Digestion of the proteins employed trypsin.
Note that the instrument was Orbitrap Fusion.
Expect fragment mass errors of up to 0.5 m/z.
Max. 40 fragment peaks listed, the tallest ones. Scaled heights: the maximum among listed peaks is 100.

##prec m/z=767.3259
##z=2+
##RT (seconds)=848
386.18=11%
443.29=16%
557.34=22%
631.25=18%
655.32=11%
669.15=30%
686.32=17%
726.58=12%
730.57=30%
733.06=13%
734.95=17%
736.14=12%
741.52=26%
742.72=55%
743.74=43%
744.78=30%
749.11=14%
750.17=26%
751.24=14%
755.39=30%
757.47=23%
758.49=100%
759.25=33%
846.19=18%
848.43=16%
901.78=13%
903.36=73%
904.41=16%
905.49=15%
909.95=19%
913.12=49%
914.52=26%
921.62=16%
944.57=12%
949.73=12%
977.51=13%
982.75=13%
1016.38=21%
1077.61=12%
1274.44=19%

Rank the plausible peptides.
VC[Carbamidomethyl]EELGC[Carbamidomethyl]ENGPGGR, probability 0.99

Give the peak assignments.
386.18 y4+, 443.29 y5+, 557.34 y6+, 631.25 b5+, 686.32 y7+, 758.49 precursor-H2O++, 846.19 y8+, 848.43 b7+, 903.36 y9+, 904.41 y9+ iso1, 977.51 b8+, 1016.38 y10+, 1274.44 y12+

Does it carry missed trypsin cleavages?
None were missed.